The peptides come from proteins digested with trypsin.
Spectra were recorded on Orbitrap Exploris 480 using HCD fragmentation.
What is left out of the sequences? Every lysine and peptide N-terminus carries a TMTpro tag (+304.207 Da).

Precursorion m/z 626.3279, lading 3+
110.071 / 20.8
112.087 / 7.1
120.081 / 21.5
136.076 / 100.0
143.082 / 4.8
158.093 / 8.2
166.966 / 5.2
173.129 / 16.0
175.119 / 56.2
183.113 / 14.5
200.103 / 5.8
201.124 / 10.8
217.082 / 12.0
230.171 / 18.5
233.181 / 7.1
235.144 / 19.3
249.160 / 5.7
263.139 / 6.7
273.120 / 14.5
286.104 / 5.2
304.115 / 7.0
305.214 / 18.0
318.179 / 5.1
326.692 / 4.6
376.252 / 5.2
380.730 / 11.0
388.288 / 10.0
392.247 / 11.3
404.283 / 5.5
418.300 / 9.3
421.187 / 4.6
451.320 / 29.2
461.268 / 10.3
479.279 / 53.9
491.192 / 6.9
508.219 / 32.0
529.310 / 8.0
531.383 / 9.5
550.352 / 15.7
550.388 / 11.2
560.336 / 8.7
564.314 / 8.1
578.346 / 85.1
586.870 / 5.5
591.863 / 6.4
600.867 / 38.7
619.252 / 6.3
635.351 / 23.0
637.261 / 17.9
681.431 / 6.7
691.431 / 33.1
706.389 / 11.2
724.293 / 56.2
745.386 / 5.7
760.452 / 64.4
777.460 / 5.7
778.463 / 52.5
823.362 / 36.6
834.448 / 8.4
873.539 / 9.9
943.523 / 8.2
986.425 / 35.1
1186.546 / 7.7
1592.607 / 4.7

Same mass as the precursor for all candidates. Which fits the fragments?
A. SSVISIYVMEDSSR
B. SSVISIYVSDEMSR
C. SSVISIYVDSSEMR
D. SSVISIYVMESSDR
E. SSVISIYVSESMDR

Option E. Matching the b and y ions to the spectrum gives 10 for A, 11 for B, 10 for C, 10 for D and 13 for E.

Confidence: 99%
Explained peaks: {"y1": 175.119, "y3": 421.187, "y4": 508.219, "y5": 637.261, "y6": 724.293, "y7": 823.362, "y8": 986.425, "y10": 1186.546, "b1": 392.247, "b2": 479.279, "b3": 578.346, "b4": 691.431, "b5": 778.463, "y1-17": 158.093, "y2-17": 273.120, "y4-17": 491.192, "y5-18": 619.252, "b2-18": 461.268, "b3-18": 560.336, "b5-18": 760.452, "b6-18": 873.539, "a3": 550.352, "IS-28 internal": 173.129, "IS-18 internal": 183.113, "IS internal": 201.124, "SE internal": 217.082, "YV-28 internal": 235.144, "YV internal": 263.139, "SES-18 internal": 286.104, "SES internal": 304.115, "Imm-R-17": 112.087, "Imm-Y": 136.076, "intact tag": 305.214}